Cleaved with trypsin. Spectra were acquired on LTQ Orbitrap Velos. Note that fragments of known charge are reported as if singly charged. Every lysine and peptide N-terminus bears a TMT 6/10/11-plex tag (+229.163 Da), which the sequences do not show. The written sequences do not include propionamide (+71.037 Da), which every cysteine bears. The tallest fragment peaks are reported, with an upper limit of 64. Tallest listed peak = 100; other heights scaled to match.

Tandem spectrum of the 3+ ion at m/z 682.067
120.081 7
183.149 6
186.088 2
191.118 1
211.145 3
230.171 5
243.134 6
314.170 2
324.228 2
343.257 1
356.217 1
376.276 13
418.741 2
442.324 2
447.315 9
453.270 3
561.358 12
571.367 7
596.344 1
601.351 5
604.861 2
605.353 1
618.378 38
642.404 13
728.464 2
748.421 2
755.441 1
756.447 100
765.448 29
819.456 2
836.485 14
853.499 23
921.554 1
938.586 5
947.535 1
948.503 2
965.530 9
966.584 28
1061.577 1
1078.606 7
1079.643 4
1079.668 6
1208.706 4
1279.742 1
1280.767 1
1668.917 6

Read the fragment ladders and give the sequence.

Precursor m/z = 682.067, charge = 3+, neutral mass = 2043.179 Da.

y series, read from the C-terminus, starting from water plus a proton (19.018):
y1 376.276: +357.258 = K(+229.16)
y2 447.315: +71.039 = A
y3 561.358: +114.043 = N
y4 618.378: +57.020 = G
y5 765.448: +147.070 = F
y6 836.485: +71.037 = A
y7 965.530: +129.045 = E
y8 1078.606: +113.076 = L/I
Taking the last y ion from MH+ leaves 965.58 = a stretch that the mass alone does not identify

b ions in order from the N-terminus, measured from a proton (1.007):
b1 343.257: +342.250 = L/I with the terminal +229.16
b2 442.324: +99.067 = V
b3 571.367: +129.043 = E
b4 642.404: +71.037 = A
b5 756.447: +114.043 = N
b6 853.499: +97.052 = P
b7 966.584: +113.085 = L/I
b8 1079.668: +113.084 = L/I
b9 1208.706: +129.038 = E
b10 1279.742: +71.036 = A
b? 1668.917: +389.175 = a stretch that the mass alone does not identify
From: last b ion; to: whole peptide (MH+ - H2O); difference: 357.26 = K(+229.16)

IVEANPLLEAFGNAK matches; calculated mass 2043.177 Da. Note that the steps do not separate L from I.

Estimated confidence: 99%
Peak labels: {"376.276": "y1", "447.315": "y2", "561.358": "y3", "618.378": "y4", "765.448": "y5", "836.485": "y6", "418.741": "y6^2+", "965.530": "y7", "1078.606": "y8", "343.257": "b1", "442.324": "b2", "571.367": "b3", "642.404": "b4", "756.447": "b5", "853.499": "b6", "966.584": "b7", "1079.668": "b8", "1208.706": "b9", "1279.742": "b10", "1668.917": "b14", "601.351": "y4-17", "748.421": "y5-17", "819.456": "y6-17", "948.503": "y7-17", "1061.577": "y8-17", "938.586": "a7", "183.149": "internal-PL-28", "186.088": "internal-AN", "211.145": "internal-PL", "243.134": "internal-LE", "314.170": "internal-LEA", "324.228": "internal-PLL", "356.217": "internal-LLE", "453.270": "internal-PLLE", "120.081": "immonium F", "230.171": "cleaved tag"}